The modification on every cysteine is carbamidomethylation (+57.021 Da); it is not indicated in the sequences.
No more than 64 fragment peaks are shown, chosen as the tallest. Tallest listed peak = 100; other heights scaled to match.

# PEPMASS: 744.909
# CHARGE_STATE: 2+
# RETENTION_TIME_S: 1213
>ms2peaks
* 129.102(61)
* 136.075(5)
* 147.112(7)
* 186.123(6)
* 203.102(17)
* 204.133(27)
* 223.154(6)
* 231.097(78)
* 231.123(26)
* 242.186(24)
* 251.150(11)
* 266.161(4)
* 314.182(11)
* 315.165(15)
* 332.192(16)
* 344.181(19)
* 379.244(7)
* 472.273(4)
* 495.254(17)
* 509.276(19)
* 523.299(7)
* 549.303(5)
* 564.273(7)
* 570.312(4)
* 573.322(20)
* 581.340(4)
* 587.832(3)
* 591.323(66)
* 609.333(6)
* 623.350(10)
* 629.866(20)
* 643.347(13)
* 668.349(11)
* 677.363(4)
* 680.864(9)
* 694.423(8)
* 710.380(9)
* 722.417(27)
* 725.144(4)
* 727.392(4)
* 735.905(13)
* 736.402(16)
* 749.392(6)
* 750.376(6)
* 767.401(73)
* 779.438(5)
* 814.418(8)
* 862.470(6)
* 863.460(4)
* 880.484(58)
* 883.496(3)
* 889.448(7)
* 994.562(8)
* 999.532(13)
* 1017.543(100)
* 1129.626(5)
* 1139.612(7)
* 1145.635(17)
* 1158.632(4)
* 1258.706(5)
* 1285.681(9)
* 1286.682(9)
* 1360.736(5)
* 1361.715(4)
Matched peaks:
129.102 → y1-H2O
136.075 → imm Y
147.112 → y1
186.123 → y2-H2O
203.102 → a2
204.133 → y2
223.154 → int HI-CO
231.097 → b2
242.186 → int IK
251.150 → int HI
266.161 → int KH
314.182 → y3-H2O
315.165 → y3-NH3
332.192 → y3
344.181 → b3
379.244 → int IKH
472.273 → b4
495.254 → y4
509.276 → y9^2
570.312 → b10-H2O^2
573.322 → y10^2
581.340 → a5
591.323 → b5-H2O
609.333 → b5
623.350 → y5
629.866 → y11^2
643.347 → b11^2
694.423 → a6
710.380 → y6
722.417 → b6
735.905 → p-H2O^2
736.402 → p-NH3^2
749.392 → y7-H2O
750.376 → y7-NH3
767.401 → y7
779.438 → b7
862.470 → y8-H2O
863.460 → y8-NH3
880.484 → y8
994.562 → b9
999.532 → y9-H2O
1017.543 → y9
1139.612 → b10-H2O
1145.635 → y10
1285.681 → b11
1286.682 → b11 13C
Assignment: TEIKHIGSKYQGK
P(correct): 99%
Modifications: none; Formula: C66H109N19O20; Theoretical neutral mass: 1487.8096 Da; Explained intensity: 88%; Bonds covered: 11 of 12; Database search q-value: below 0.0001; Taxon: Flavobacterium johnsoniae; Neutral mass: 1487.803 Da

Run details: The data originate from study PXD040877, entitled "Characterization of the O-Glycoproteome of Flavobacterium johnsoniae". Species of origin: Flavobacterium johnsoniae UW101. The peptides result from digestion with trypsin. Measured on Orbitrap Fusion Lumos.